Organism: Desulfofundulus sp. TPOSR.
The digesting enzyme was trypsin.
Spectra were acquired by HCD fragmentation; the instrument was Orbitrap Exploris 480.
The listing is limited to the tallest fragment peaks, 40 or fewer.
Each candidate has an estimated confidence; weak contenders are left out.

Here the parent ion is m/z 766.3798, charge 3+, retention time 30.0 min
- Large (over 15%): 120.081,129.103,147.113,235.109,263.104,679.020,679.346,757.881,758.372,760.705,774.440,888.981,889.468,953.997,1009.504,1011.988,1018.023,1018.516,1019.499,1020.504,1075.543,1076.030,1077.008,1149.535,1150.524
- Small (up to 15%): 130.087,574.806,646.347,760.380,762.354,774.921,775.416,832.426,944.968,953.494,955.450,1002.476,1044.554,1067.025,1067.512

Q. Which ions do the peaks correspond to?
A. y1 +K at 147.113 | y5 at 646.347 | y6 +K at 774.440 | y7 +D at 889.468 | y8 +M at 1020.504 | y9^2 +K at 574.806 | y12^2 +RLM at 774.921 | y13^2 +D at 832.426 | y14^2 +L at 888.981 | y15^2 +E at 953.494 | y16^2 +E at 1018.023 | y16^3 at 679.020 | y17^2 +D at 1075.543 | b2 +FD at 263.104 | b9 at 1149.535 | b12^2 +KMD at 762.354 | b15^2 +KEE at 955.450 | b16^2 +L at 1011.988 | b17^2 +Q at 1076.030 | y1-H2O at 129.103 | y1-NH3 at 130.087 | y16-NH3^2 at 1009.504 | y17-NH3^2 at 1067.025 | b17-NH3^2 at 1067.512 | a2 at 235.109 | precursor-H2O^3 at 760.380 | precursor-NH3^3 at 760.705 | imm F at 120.081 | y12^2 M+1 at 775.416 | y15^2 M+1 at 953.997 | y16^2 M+1 at 1018.516

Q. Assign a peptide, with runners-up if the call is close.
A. {"FDEELDRLMKMDKEELQK": 0.99}